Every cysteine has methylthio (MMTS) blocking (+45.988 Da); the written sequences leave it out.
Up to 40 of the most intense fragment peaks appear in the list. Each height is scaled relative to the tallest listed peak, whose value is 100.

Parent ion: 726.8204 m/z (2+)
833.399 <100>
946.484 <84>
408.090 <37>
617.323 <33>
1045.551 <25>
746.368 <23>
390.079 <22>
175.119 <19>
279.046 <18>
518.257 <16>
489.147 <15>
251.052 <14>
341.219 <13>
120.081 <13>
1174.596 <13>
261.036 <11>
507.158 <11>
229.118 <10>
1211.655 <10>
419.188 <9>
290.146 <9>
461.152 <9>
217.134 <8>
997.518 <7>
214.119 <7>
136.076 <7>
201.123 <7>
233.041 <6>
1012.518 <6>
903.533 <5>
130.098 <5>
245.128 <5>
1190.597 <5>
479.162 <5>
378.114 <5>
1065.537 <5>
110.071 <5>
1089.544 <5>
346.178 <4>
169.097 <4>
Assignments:
ion	m/z
y1 +R	175.12
y2 +D	290.15
y3 +E	419.19
y4 +V	518.26
y5 +V	617.32
y6 +E	746.37
y7 +S	833.40
y8 +L	946.48
y9 +V	1045.55
y10 +E	1174.60
b2 +EC	279.05
b3 +E	408.09
b4 +V	507.16
b2-18	261.04
b3-18	390.08
b4-18	489.15
a2	251.05
a4	479.16
internal-LS	201.12
internal-EV	229.12
internal-CEV	378.11
Candidates, best first:
1) ECEVLSEVVEDR [99%]
Modifications: only the fixed ones; Precursor error: -0.7 ppm; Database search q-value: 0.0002; Species: Rattus norvegicus

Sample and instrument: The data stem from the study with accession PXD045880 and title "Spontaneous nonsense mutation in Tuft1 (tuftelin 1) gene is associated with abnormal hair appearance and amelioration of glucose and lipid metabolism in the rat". Organism of origin: Rattus norvegicus. The sample: strain: BXH6 recombinant inbred; material: liver; genotype: Tuft1 nonsense mutant. Proteins were cut into peptides with trypsin. Fragmentation by HCD; spectra measured on Orbitrap Exploris 480.